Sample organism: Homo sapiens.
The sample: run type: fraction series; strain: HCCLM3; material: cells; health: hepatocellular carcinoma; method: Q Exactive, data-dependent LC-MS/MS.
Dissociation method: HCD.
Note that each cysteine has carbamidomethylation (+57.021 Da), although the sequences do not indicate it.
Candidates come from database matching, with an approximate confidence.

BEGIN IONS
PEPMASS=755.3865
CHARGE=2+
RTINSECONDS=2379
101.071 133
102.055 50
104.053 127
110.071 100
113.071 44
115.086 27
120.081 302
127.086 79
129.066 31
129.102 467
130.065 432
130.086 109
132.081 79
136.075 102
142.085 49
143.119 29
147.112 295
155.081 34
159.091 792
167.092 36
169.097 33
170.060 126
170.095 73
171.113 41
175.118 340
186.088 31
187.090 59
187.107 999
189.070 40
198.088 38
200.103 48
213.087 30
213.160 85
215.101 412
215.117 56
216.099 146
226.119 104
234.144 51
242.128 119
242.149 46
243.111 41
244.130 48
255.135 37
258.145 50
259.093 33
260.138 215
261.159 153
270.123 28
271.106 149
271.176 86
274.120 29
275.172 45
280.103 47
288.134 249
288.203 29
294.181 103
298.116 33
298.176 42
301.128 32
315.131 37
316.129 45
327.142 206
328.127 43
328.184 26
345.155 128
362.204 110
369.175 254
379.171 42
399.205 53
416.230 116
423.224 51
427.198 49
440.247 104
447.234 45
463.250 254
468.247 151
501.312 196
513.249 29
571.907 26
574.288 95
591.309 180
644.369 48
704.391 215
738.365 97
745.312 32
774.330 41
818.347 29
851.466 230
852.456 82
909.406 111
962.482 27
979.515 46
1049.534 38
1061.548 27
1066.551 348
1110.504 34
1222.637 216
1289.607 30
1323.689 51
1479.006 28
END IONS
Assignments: 101.07 imm Q, 120.08 imm F, 129.10 y1-H2O+, 130.09 y1-NH3+, 147.11 y1+, 159.09 imm W, 226.12 int(GVS-H2O), 244.13 int(GVS), 258.15 y2-NH3+, 260.14 a2+, 270.12 b2-H2O+, 275.17 y2+, 288.13 b2+, 327.14 b3-H2O+, 345.16 b3+, 362.20 y3+, 463.25 y4+, 513.25 b5-H2O+, 574.29 y5-NH3+, 591.31 y5+, 704.39 y6+, 851.47 y7+, 979.52 y8+, 1049.53 y9-NH3+, 1066.55 y9+, 1222.64 y11+, 1323.69 y12+
ID: WTGVSQFLQTSQK
Assignment confidence: 99%
Modifications: none
Chemical formula: C68H104N18O21
Calculated mass: 1508.7623 Da
From protein: Ethanolamine-phosphate cytidylyltransferase (PCYT2, Q99447)
Protein positions: 187-199